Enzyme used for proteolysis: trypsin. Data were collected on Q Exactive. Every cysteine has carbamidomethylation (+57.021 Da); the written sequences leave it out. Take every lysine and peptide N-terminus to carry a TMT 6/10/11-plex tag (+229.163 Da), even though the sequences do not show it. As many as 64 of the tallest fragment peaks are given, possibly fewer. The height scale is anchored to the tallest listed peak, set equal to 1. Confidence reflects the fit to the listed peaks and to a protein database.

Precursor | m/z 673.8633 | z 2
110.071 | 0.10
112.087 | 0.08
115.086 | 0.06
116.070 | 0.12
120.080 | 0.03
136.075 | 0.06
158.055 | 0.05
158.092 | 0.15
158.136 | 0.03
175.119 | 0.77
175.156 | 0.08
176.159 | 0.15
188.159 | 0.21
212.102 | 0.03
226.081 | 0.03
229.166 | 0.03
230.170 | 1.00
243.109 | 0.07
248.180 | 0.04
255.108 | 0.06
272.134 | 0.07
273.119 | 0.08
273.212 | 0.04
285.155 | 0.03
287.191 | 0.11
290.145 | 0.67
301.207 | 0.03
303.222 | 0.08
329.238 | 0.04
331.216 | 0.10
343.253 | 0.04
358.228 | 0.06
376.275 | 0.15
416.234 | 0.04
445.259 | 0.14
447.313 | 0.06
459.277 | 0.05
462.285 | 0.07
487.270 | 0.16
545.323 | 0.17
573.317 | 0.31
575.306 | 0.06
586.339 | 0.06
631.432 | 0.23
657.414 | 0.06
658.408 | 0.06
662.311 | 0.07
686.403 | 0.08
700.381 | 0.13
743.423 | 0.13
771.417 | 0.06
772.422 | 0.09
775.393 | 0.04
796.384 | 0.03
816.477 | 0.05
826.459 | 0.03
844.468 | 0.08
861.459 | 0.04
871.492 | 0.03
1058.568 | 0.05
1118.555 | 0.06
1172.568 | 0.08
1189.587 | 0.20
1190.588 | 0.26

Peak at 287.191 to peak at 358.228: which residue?
With a residue mass of 71.037, alanine (A) matches the gap of 71.037.

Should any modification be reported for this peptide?
None to report.

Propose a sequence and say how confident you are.
GAEVNAVTSNR
P(correct): 95%
Lower-ranked matches: none found

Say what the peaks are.
112.087: R-NH3 immonium
158.092: y1-NH3
175.119: y1
230.170: intact tag
272.134: y2-NH3
285.155: internal VNA
287.191: b1
358.228: b2
459.277: a3
487.270: b3
586.339: b4
700.381: b5
771.417: b6
1058.568: b9
Another precursor seems to contribute: TNQIGTVNDR (2+), giving y2 290.145, b2 445.259, b3 573.317, b4 686.403, b5 743.423, b6 844.468